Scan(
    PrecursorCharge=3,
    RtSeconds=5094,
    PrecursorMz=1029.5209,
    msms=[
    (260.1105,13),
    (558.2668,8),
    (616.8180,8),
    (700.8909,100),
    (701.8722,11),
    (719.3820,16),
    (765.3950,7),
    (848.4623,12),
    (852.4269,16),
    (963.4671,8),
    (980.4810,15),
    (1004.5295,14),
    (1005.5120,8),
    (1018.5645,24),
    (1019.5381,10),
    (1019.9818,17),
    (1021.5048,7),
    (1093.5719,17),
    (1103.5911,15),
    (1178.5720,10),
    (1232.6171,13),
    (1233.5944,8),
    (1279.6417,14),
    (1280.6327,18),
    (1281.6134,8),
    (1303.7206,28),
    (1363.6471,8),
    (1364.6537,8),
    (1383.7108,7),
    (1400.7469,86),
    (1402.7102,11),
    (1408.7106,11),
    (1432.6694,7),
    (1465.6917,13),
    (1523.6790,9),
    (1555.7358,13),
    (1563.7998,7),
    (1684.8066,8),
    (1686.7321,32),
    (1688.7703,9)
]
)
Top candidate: KYLAGADPSTVEMC[+57.0215]YPPIIQSGGNYNLK (90%)
Mods: carbamidomethylation on C14; Chemical formula: C137H212N34O43S2; Monoisotopic mass: 3085.4889 Da; Error: +16.8 ppm; Share of listed intensity explained: 65%; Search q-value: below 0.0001; Source protein: FACT complex subunit SPT16 (SUPT16H, Q9Y5B9); Location: 229-256; Measured neutral mass: 3085.541 Da; Order taken from the database: K1-D7, P8-T10, P17-I18, G22-K28
Annotated peaks: 616.8180 -> b12^2, 700.8909 -> y13^2, 719.3820 -> b7, 765.3950 -> y7, 852.4269 -> y8, 963.4671 -> y9-NH3, 980.4810 -> y9, 1004.5295 -> b10, 1093.5719 -> y10, 1103.5911 -> b11, 1232.6171 -> b12, 1233.5944 -> y22-NH3^2, 1303.7206 -> y12, 1363.6471 -> b13, 1364.6537 -> b13 iso1, 1383.7108 -> y13-NH3, 1400.7469 -> y13, 1523.6790 -> b14, 1563.7998 -> y14, 1686.7321 -> b15

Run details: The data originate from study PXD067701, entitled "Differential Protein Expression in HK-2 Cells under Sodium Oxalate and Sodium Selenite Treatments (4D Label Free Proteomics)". Derived from Homo sapiens. Urea lysis, FASP trypsin digestion; nanoLC (EASY nLC 1200, 30 cm C18, 150 min gradient) on Q Exactive HF-X, data-dependent acquisition, HCD top 60. Sample conditions: strain: HK-2; material: cells; treatment: sodium oxalate. Protein digestion was performed with trypsin. Fragmentation = HCD.